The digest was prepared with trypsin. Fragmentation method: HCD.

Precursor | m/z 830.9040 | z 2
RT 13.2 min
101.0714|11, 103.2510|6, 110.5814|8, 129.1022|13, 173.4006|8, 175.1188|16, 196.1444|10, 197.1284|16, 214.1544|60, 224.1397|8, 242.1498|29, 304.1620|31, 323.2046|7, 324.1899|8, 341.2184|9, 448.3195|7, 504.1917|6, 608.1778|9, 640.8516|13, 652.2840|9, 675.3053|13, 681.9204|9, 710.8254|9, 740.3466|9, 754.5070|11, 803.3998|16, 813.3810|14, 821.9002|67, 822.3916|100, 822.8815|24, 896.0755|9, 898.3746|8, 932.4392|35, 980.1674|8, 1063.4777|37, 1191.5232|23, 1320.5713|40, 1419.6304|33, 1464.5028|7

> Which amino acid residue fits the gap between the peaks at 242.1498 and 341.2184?
Observed difference: 99.0686. Matching residue: valine (V). Residue mass: 99.0684.

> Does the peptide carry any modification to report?
Nope.

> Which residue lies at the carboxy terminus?
Residue: arginine (R).

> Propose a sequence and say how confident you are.
1. QIVEQMEKNQEER (confident)

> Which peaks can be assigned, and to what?
101.0714 [a1+], 175.1188 [y1+], 214.1544 [a2+], 224.1397 [b2-H2O+], 242.1498 [b2+], 304.1620 [y2+], 323.2046 [b3-H2O+], 324.1899 [b3-NH3+], 341.2184 [b3+], 652.2840 [y10-NH3++], 675.3053 [y5+], 803.3998 [y6+], 821.9002 [p-H2O++], 822.3916 [p-NH3++], 932.4392 [y7+], 1063.4777 [y8+], 1191.5232 [y9+], 1320.5713 [y10+], 1419.6304 [y11+]

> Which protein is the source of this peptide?
Cilia- and flagella-associated protein 45 (CFAP45, Q9UL16), residues 260 to 272.

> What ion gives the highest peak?
m/z 822.3916 represents p-NH3++, namely the whole peptide after loss of ammonia.

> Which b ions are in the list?
b2 and b3.

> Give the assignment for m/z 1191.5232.
The peak at m/z 1191.5232 comes from y9+, that is, the last 9 residues (QMEKNQEER), charge 1+.